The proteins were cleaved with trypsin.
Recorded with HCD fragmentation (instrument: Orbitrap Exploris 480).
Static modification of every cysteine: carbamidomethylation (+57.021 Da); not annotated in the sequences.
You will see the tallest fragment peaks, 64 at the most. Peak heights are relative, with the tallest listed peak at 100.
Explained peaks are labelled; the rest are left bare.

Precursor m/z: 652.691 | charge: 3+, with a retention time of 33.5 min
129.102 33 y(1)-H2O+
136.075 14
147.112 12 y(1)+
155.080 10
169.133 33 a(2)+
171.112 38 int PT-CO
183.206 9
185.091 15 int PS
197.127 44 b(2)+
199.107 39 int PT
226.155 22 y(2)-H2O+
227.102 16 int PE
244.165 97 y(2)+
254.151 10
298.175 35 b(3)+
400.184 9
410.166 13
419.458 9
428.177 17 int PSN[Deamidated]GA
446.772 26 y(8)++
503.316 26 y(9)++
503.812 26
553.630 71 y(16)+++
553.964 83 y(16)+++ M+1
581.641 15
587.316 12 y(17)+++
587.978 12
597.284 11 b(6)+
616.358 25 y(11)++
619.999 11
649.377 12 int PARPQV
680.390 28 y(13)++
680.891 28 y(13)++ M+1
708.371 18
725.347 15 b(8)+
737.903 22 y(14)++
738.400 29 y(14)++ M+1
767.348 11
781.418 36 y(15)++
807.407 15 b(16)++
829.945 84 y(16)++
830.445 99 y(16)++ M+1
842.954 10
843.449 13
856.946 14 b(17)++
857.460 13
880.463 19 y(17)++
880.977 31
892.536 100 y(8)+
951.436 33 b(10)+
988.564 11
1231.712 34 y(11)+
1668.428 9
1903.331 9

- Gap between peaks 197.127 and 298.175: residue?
  Observed 101.048, residue mass 101.048, matched to threonine (T).

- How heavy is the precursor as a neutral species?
  1955.051 Da; that is (m/z − 1.00728) times 3.

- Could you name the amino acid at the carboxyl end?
  K = lysine.

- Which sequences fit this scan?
  VPTPSN[Deamidated]GAPEIPARPQVPK, high